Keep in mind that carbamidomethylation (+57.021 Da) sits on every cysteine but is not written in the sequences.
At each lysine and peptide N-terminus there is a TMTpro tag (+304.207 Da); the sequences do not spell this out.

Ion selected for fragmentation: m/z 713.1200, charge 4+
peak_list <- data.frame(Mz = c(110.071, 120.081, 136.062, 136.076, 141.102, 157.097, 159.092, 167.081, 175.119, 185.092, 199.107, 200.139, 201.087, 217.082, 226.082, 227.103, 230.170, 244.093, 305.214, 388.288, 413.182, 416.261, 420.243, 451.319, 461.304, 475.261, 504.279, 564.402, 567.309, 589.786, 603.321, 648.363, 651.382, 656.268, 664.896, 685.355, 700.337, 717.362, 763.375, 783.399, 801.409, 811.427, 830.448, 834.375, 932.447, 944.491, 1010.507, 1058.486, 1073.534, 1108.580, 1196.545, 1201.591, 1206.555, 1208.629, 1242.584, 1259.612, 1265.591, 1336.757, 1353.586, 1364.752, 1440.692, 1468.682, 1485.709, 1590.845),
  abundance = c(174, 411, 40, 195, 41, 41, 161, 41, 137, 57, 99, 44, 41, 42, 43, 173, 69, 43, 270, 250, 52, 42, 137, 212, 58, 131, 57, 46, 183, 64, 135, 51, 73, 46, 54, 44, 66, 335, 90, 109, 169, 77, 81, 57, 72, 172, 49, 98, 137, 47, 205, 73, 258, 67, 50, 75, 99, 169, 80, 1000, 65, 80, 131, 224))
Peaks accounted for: [(1364.752, "b6"), (120.081, "immonium F"), (717.362, "y6"), (305.214, "whole tag"), (1590.845, "b8"), (567.309, "b2"), (227.103, "internal PE"), (944.491, "y8"), (1336.757, "a6"), (801.409, "b4"), (159.092, "immonium W"), (1073.534, "y9"), (420.243, "b1"), (175.119, "y1"), (603.321, "y5"), (475.261, "y4"), (1485.709, "y12"), (783.399, "b4-18"), (199.107, "internal PE-28"), (830.448, "y7"), (1468.682, "y12-17"), (1259.612, "y10"), (651.382, "internal SMK"), (932.447, "b5"), (700.337, "y6-17"), (413.182, "internal PEW"), (1242.584, "y10-17"), (1010.507, "b11^2+"), (656.268, "internal PEWEN"), (226.082, "internal EN-18"), (244.093, "internal EN")]
Putative peptide: DFFSMKPEWENLNQSNVR
Posterior probability: 99%
Formula: C115[13C]14H195N29[15N]4O37S; Calculated monoisotopic mass: 2848.4463 Da; Precursor error: +1.6 ppm; Share of listed intensity explained: 64%; Cleavages seen: 13 of 17; Protein: Solute carrier family 12 member 5 (Slc12a5, Q63633); Taxon: Rattus norvegicus; Residues the ladder does not order: F3-S4, P7-E8, S15-V17

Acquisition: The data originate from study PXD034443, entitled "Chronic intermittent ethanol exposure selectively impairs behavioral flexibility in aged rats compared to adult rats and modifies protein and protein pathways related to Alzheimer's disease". The analysed material came from Rattus norvegicus. Sample conditions: material: hippocampus; time: young adult (8 weeks old at start); extract: phosphopeptide enrichment; tmt mix: ethanol gavage and water gavage rats; fraction: 3. Digested with trypsin. Data acquired on Q Exactive HF.